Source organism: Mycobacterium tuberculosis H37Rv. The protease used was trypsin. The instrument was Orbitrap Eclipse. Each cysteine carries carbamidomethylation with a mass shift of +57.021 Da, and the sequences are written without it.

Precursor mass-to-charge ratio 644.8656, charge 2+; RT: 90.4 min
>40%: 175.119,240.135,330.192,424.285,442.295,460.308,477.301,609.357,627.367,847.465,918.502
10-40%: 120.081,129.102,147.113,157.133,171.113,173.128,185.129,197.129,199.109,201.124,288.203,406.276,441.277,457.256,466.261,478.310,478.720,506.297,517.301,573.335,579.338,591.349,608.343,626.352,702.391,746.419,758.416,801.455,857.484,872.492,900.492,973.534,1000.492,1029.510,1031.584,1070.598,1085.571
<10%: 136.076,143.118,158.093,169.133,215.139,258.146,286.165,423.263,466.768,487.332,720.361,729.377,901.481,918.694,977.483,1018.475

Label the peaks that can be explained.
175.119 [y1] | 746.419 [y7] | 847.465 [y8] | 918.502 [y9] | 1031.584 [y10] | 258.146 [b3] | 158.093 [y1-NH3] | 900.492 [y9-H2O] | 901.481 [y9-NH3] | 240.135 [b3-H2O] | 626.352 [b7-H2O]

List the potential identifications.
GSLLATTQAATVR
Match probability: 0.99
Other contenders: none in contention

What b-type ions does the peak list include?
b3.

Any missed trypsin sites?
None.